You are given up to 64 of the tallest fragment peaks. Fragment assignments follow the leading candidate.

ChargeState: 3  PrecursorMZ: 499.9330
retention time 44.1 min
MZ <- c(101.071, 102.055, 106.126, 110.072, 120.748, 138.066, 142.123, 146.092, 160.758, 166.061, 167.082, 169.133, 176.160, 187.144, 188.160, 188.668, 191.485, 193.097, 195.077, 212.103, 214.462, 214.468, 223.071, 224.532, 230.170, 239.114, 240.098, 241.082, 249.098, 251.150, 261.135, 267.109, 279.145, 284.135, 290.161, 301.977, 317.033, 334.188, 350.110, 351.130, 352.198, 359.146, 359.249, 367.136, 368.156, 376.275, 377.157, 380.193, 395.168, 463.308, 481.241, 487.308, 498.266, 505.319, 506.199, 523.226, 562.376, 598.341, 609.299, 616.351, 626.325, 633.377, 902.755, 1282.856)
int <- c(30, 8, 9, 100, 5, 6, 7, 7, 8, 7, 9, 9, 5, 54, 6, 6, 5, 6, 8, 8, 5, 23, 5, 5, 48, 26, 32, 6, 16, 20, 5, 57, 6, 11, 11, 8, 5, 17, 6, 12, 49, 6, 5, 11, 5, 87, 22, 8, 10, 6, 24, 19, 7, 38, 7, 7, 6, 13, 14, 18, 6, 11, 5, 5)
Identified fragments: [(376.275, "y1"), (505.319, "y2"), (633.377, "y3"), (352.198, "b3"), (481.241, "b4"), (609.299, "b5"), (359.249, "y1-NH3"), (487.308, "y2-H2O"), (616.351, "y3-NH3"), (334.188, "b3-H2O"), (187.144, "a2"), (239.114, "HE-CO internal"), (249.098, "HE-H2O internal"), (251.150, "IH internal"), (267.109, "HE internal"), (377.157, "HEQ-H2O internal"), (380.193, "IHE internal"), (395.168, "HEQ internal"), (523.226, "HEQQ internal"), (101.071, "imm Q"), (102.055, "imm E"), (110.072, "imm H"), (230.170, "whole tag")]
Top hit: TIHEQQQQEK(tmt) (firm)
Modifications: a TMT 6/10/11-plex tag on K10
Calculated monoisotopic mass: 1496.7786 Da
Error: -1.0 ppm
Matched intensity: 68%
Bonds covered: 6 of 9
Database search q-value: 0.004
From protein: Rasputin (rin, Q9NH72)
Residues: 362-371
Taxon: Drosophila melanogaster
Neutral mass: 1496.777 Da
Residues the ladder does not order: T1-H3

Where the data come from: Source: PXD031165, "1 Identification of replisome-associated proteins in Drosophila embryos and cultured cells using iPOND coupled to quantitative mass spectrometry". This one is from Drosophila melanogaster. Sample details: material: whole embryos; time: 3-5 h after egg laying (post-MZT); extract: iPOND streptavidin pull-down of EdU-labelled nascent chromatin; multiplexed conditions: EdU pulse and thymidine chase replicates. The proteins had been digested by trypsin. The fragmentation method was HCD.